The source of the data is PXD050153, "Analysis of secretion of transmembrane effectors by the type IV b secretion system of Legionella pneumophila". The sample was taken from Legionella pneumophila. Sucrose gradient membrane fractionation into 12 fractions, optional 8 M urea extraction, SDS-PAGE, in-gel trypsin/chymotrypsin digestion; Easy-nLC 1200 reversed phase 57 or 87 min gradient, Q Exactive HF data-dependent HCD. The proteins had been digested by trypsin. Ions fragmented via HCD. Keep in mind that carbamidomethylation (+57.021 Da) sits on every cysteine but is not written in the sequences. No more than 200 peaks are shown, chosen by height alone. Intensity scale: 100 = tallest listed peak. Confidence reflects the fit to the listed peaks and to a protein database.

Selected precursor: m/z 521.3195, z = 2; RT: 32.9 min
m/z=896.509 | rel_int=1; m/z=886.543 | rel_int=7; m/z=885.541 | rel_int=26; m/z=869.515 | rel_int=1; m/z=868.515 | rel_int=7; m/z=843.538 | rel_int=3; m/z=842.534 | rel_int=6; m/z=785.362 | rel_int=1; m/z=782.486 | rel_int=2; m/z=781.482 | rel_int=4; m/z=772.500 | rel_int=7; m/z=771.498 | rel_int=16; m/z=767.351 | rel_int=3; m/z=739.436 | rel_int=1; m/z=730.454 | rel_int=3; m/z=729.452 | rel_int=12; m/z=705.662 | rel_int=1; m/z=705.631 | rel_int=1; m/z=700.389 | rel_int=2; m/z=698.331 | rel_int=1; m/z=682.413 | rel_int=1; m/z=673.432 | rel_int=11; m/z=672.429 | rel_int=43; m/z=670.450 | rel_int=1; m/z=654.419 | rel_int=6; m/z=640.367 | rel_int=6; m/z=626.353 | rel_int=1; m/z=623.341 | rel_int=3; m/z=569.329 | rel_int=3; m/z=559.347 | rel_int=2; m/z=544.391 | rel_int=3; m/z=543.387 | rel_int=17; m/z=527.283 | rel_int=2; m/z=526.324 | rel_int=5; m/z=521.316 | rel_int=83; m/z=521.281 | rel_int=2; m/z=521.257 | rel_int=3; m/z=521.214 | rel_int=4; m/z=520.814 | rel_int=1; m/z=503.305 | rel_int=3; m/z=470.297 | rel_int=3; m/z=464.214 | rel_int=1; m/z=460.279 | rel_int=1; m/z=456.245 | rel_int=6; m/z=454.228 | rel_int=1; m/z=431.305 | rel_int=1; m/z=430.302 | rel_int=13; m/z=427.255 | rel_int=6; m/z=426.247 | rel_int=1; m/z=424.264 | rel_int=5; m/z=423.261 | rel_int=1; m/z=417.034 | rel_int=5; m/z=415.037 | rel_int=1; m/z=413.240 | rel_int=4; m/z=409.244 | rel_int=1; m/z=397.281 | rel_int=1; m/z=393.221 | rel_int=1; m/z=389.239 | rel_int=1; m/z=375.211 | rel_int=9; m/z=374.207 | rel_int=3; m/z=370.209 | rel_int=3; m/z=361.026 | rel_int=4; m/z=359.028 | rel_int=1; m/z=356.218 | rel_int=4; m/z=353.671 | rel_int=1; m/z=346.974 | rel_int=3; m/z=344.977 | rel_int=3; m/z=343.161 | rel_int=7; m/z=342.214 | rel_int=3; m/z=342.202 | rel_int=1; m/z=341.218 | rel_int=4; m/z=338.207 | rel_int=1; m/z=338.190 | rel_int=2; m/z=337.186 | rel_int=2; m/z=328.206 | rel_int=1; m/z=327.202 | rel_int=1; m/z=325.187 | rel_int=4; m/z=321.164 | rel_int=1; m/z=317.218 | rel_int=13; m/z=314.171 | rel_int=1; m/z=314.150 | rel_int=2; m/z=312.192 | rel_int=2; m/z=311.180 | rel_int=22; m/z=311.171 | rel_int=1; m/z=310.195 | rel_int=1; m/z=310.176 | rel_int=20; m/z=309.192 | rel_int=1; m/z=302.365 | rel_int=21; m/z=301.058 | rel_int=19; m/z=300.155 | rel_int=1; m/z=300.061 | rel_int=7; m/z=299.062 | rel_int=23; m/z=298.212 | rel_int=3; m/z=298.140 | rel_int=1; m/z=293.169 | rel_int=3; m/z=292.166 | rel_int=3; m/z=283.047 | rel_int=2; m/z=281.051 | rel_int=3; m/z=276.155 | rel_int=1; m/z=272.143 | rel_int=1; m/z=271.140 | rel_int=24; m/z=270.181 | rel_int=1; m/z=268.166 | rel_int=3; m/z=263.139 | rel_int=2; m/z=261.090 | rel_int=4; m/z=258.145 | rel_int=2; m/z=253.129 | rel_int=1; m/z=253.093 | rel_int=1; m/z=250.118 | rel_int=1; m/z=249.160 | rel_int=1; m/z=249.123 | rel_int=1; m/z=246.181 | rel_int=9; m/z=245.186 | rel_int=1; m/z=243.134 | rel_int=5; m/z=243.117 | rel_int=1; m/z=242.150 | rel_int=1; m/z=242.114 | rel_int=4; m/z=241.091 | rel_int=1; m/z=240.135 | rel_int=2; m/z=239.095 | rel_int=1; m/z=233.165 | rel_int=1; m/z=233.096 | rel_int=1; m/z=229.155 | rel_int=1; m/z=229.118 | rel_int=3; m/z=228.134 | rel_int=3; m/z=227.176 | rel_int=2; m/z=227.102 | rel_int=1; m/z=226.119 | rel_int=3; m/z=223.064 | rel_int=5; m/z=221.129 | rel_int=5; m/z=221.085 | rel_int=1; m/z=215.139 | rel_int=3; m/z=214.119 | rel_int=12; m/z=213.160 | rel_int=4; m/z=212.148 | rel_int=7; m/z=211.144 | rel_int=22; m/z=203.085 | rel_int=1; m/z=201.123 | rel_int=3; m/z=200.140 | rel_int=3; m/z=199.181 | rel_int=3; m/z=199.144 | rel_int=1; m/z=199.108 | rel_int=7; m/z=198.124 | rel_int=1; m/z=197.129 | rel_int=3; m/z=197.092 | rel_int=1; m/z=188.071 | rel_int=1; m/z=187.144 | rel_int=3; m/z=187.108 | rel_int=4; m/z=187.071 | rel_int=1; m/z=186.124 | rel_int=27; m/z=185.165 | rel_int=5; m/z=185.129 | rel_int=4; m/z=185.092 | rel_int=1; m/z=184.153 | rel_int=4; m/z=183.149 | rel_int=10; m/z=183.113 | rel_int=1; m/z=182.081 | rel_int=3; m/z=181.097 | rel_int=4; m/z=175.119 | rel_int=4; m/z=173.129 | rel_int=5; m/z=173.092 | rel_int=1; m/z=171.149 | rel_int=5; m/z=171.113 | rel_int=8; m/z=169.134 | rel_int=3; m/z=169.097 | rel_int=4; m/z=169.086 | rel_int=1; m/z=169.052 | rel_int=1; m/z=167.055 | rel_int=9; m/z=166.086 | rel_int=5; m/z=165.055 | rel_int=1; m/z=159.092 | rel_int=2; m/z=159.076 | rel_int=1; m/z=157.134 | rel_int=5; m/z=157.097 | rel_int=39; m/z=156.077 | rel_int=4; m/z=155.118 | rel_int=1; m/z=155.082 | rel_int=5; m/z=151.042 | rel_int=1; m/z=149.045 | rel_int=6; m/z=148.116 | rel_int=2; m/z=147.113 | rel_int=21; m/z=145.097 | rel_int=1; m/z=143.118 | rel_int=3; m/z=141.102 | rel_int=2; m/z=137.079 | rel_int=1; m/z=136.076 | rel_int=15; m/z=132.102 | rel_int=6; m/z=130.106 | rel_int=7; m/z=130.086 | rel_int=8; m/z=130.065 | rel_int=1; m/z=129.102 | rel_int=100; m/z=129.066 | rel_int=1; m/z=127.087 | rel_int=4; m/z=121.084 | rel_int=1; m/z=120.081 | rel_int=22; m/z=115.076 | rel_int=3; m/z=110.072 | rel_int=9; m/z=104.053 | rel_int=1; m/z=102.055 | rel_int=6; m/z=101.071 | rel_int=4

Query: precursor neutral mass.
Taking the proton mass 1.00728 off the m/z and then multiplying by 2 gives 1040.624 Da.

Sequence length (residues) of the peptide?
The peptide is 10 residues long.

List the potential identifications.
GVNVEILAVK
ID confidence: 0.99
Other possibilities: none in contention

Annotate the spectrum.
imm(E) 102.06; a(2) 129.10; y(1)-NH3 130.09; a(2) iso1 130.11; y(1) 147.11; y(1) iso1 148.12; b(2) 157.10; y(2)-NH3 229.16; y(2) 246.18; b(3)-H2O 253.13; b(3) 271.14; b(3) iso1 272.14; internal-ILA 298.21; y(3) 317.22; internal-EIL-H2O 338.21; internal-VEI 342.20; a(4) 342.21; internal-NVE 343.16; internal-EIL 356.22; b(4) 370.21; internal-ILAV 397.28; internal-EILA 427.26; y(4) 430.30; y(4) iso1 431.31; internal-NVEI 456.25; parent++ 521.32; y(5) 543.39; y(5) iso1 544.39; y(6)-H2O 654.42; y(6) 672.43; y(6) iso1 673.43; y(7) 771.50; y(7) iso1 772.50; y(8)-NH3 868.52; y(8)-NH3 iso1 869.52; y(8) 885.54; y(8) iso1 886.54

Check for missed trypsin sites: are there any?
No, none.

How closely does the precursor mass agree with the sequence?
The deviation from the calculated m/z of 521.3188 is +1.4 ppm.